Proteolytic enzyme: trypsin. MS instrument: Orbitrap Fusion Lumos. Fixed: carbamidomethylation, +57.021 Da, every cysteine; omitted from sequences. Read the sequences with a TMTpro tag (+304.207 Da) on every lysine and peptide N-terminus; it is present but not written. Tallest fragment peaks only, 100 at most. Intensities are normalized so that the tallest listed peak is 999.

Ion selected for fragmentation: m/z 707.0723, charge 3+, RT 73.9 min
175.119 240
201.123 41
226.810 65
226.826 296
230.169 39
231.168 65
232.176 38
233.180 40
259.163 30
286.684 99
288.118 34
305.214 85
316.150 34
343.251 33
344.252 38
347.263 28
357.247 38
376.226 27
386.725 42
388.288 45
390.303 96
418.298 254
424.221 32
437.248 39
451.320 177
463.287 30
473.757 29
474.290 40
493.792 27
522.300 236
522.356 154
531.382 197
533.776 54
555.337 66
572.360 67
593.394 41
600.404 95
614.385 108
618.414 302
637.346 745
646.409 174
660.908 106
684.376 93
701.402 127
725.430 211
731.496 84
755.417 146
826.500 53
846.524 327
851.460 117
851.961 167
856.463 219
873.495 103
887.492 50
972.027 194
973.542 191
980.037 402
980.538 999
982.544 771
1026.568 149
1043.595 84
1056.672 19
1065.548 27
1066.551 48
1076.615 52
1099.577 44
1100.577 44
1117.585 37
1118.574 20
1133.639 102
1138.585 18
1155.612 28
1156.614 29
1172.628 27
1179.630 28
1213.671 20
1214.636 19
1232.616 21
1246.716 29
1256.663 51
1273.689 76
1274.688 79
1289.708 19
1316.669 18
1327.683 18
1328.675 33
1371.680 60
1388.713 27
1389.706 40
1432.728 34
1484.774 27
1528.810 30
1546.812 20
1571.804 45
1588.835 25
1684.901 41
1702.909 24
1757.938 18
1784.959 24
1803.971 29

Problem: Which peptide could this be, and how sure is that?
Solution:
  ILSIDTEGLTAEQIRR | 99%

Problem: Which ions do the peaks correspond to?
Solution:
m/z 175.119: y1+
m/z 572.360: y4+
m/z 286.684: y4++
m/z 701.402: y5+
m/z 386.725: y6++
m/z 873.495: y7+
m/z 437.248: y7++
m/z 493.792: y8++
m/z 1043.595: y9+
m/z 522.300: y9++
m/z 1172.628: y10+
m/z 1273.689: y11+
m/z 637.346: y11++
m/z 1388.713: y12+
m/z 1588.835: y14+
m/z 851.460: y15++
m/z 418.298: b1+
m/z 531.382: b2+
m/z 618.414: b3+
m/z 731.496: b4+
m/z 846.524: b5+
m/z 1076.615: b7+
m/z 1133.639: b8+
m/z 1246.716: b9+
m/z 555.337: y4-NH3+
m/z 684.376: y5-NH3+
m/z 755.417: y6-NH3+
m/z 856.463: y7-NH3+
m/z 1026.568: y9-NH3+
m/z 1155.612: y10-NH3+
m/z 1256.663: y11-NH3+
m/z 1371.680: y12-NH3+
m/z 1484.774: y13-NH3+
m/z 1571.804: y14-NH3+
m/z 600.404: b3-H2O+
m/z 390.303: a1+
m/z 201.123: LS internal
m/z 288.118: TEG internal
m/z 316.150: SID internal
m/z 305.214: tag ion
m/z 851.961: y15++ M+1
m/z 1156.614: y10-NH3+ M+1
m/z 1274.688: y11+ M+1
m/z 1389.706: y12+ M+1

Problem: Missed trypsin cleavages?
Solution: It contains 1, located after R15.

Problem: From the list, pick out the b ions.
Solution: b1, b2, b3, b4, b5, b7, b8 and b9.